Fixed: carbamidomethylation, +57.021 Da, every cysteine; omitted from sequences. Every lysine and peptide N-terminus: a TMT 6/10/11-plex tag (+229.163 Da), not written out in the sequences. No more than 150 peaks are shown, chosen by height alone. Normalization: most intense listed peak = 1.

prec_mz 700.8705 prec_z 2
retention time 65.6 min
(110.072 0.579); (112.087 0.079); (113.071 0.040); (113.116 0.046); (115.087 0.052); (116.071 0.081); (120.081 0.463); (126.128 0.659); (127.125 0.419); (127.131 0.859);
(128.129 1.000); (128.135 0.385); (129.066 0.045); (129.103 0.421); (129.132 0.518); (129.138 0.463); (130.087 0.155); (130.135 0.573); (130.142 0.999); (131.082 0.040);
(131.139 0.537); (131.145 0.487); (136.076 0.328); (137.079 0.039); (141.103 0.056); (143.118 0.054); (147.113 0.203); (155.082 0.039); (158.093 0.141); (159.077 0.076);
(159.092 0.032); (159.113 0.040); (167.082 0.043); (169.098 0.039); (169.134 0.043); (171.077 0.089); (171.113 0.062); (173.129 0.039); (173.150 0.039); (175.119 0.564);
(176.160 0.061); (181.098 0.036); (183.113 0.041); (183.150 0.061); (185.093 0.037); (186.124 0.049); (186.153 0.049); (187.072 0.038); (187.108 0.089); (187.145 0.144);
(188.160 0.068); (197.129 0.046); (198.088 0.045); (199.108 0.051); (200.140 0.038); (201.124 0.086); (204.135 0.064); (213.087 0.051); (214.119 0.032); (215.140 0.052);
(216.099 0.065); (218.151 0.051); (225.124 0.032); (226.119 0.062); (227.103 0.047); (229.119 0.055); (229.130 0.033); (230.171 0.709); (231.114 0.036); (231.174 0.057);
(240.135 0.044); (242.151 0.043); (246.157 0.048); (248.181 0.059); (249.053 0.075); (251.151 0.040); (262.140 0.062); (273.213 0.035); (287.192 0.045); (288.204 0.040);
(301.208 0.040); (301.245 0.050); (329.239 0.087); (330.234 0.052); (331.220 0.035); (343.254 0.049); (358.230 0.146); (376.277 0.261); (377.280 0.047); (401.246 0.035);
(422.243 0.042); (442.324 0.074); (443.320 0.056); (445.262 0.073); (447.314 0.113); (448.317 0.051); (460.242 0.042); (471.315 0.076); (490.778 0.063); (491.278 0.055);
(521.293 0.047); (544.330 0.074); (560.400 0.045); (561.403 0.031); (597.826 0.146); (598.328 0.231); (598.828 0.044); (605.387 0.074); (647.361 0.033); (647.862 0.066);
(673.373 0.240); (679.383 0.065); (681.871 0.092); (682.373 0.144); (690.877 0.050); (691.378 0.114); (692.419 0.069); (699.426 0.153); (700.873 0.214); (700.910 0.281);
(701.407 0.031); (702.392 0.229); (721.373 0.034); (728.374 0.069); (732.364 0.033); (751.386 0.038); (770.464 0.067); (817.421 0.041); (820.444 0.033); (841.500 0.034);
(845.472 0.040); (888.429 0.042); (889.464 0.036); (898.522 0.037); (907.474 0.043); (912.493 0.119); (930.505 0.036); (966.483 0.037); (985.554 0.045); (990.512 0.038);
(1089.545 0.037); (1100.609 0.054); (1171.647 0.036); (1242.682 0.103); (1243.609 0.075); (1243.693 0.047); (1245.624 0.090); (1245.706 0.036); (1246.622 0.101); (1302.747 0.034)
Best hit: GASVEFSTFAR, firm, 99%
PTMs: only the fixed ones; Calculated monoisotopic mass: 1399.7299 Da; Share of listed intensity explained: 53%; Backbone bonds with an ion: 9 of 10; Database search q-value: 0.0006; Source protein: Nuclear factor NF-kappa-B p110 subunit (Rel, Q94527); Protein positions: 944-954; Protein's organism: Drosophila melanogaster; Measured neutral mass: 1399.726 Da; Order taken from the database: T8-F9
Assignments: 175.119 is y(1) | 246.157 is y(2) | 728.374 is y(6) | 287.192 is b(1) | 358.230 is b(2) | 445.262 is b(3) | 544.330 is b(4) | 673.373 is b(5) | 820.444 is b(6) | 907.474 is b(7) | 158.093 is y(1)-NH3 | 229.130 is y(2)-NH3 | 889.464 is b(7)-H2O | 990.512 is b(8)-H2O | 330.234 is a(2) | 700.873 is parent²⁺ | 112.087 is Imm-R-NH3 | 120.081 is Imm-F | 230.171 is cleaved tag | 126.128 is reporter | 127.125 is reporter | 127.131 is reporter | 128.129 is reporter | 128.135 is reporter | 129.132 is reporter | 129.138 is reporter | 130.135 is reporter | 130.142 is reporter | 131.139 is reporter | 131.145 is reporter | 231.174 is cleaved tag 13C

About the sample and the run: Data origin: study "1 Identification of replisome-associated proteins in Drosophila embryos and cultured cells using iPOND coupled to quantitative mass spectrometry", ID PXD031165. Sample organism: Drosophila melanogaster. Sample conditions: extract: iPOND streptavidin pull-down of EdU-labelled nascent chromatin; multiplexed conditions: EdU pulse and thymidine chase replicates. Digestion: trypsin. Acquired with HCD fragmentation.